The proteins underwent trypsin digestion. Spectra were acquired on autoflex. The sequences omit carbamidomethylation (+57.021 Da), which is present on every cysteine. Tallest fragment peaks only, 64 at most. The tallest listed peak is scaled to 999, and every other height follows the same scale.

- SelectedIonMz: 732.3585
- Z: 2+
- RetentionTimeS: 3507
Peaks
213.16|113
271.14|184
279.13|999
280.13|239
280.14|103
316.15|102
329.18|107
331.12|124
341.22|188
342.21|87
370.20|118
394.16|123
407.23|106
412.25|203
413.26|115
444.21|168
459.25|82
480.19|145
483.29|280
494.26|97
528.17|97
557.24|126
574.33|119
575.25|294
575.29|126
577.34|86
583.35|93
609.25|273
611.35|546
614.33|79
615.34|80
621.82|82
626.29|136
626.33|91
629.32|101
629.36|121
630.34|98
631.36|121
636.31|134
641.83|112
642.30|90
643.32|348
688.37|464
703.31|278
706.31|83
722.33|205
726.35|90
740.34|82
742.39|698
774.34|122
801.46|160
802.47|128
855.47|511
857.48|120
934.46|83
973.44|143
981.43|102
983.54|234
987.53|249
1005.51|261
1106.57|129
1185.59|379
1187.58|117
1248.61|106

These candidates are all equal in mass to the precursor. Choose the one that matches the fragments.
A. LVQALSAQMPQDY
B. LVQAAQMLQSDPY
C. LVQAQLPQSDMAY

B

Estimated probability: 99%
Peaks accounted for: 213.16 = b2 | 271.14 = int. QAA | 279.13 = y2 | 329.18 = int. LQS | 341.22 = b3 | 394.16 = y3 | 412.25 = b4 | 444.21 = int. LQSD | 483.29 = b5 | 583.35 = a6 | 609.25 = y5 | 611.35 = b6 | 722.33 = y6 | 742.39 = b7 | 855.47 = b8 | 981.43 = y8 | 983.54 = b9 | 1185.59 = b11